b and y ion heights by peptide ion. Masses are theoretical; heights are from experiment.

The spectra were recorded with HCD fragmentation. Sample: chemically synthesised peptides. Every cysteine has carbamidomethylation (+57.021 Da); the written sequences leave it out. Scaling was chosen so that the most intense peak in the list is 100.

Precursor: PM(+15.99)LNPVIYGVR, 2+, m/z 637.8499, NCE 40
175.119[86] = y1
245.095[98] = b2
331.209[10] = y3
358.180[15] = b3
402.242[7] = y7^2
472.222[12] = b4
494.272[23] = y4
607.356[21] = y5
706.425[10] = y6
803.477[100] = y7
917.520[38] = y8
1030.604[33] = y9

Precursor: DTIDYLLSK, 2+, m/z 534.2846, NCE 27
147.113[3] = y1
217.082[37] = b2
234.145[16] = y2
330.166[2] = b3
347.229[13] = y3
426.247[12] = y7^2
445.193[4] = b4
460.313[8] = y4
476.771[1] = y8^2
608.256[2] = b5
623.376[27] = y5
721.340[2] = b6
738.403[100] = y6
851.487[75] = y7
952.535[1] = y8

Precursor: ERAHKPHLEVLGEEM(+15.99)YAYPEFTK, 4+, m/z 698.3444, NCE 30
147.113[7] = y1
248.160[8] = y2
311.166[7] = y5^2
392.697[4] = y6^2
395.229[13] = y3
428.730[3] = b7^2
437.582[2] = b11^3
456.590[4] = b12^3
485.272[3] = b8^2
494.247[7] = b4
499.604[8] = b13^3
509.748[2] = y8^2
524.271[6] = y4
542.618[12] = b14^3
549.794[7] = b9^2
583.265[2] = y9^2
591.630[25] = b15^3
599.328[19] = b10^2
621.324[98] = y5
622.342[39] = b5
645.984[3] = b16^3
655.870[50] = b11^2
684.381[29] = b12^2
748.902[82] = b13^2
766.377[6] = y19^3
784.388[78] = y6
813.423[100] = b14^2
855.425[66] = y7
886.941[74] = b15^2
968.473[7] = b16^2
1003.991[10] = b17^2
1018.488[33] = y8

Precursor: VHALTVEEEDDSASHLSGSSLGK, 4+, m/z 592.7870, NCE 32
147.113[38] = y1
204.134[40] = y2
237.135[23] = b2
308.172[33] = b3
317.218[9] = y3
375.711[9] = b7^2
404.250[10] = y4
421.256[21] = b4
443.243[24] = y9^2
486.759[30] = y10^2
491.282[11] = y5
522.303[58] = b5
548.304[23] = y6
562.267[10] = b10^2
565.794[67] = y12^2
621.372[44] = b6
623.307[62] = y13^2
635.336[56] = y7
680.821[100] = y14^2
745.342[64] = y15^2
748.420[29] = y8
750.414[46] = b7
809.863[40] = y16^2
810.860[17] = b15^2
874.384[10] = y17^2
879.457[19] = b8
885.479[28] = y9
972.511[14] = y10
1043.548[9] = y11